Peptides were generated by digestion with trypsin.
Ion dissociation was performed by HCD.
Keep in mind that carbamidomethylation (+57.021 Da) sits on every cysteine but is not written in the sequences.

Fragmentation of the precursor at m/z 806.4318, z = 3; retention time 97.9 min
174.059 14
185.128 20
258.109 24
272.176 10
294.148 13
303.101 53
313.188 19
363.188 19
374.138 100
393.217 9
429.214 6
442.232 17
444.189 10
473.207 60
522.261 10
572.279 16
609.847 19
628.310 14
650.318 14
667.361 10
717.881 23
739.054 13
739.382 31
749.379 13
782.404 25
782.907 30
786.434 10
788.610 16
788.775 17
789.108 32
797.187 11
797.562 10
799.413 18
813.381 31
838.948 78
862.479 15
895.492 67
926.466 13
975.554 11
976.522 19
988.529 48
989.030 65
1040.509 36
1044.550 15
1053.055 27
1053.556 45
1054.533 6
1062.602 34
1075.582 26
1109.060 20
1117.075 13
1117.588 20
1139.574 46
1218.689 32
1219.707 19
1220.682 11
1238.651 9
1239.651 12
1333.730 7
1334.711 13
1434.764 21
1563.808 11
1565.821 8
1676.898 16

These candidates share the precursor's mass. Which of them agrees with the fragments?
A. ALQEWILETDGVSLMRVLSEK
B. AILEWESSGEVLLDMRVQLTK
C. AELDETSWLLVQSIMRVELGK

Option A, ALQEWILETDGVSLMRVLSEK. Ion types: b and y; matched: 22 for A, 2 for B and 0 for C.

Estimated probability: 99%
Peak labels:
363.188,y3
862.479,y7
975.554,y8
1062.602,y9
1218.689,y11
609.847,y11++
1333.730,y12
667.361,y12++
1434.764,y13
717.881,y13++
1563.808,y14
782.404,y14++
1676.898,y15
838.948,y15++
895.492,y16++
988.529,y17++
1053.055,y18++
1117.075,y19++
185.128,b2
313.188,b3
442.232,b4
628.310,b5
1044.550,y18-NH3++
429.214,int. EWI
444.189,int. QEW
782.907,y14++ M+1
989.030,y17++ M+1
1053.556,y18++ M+1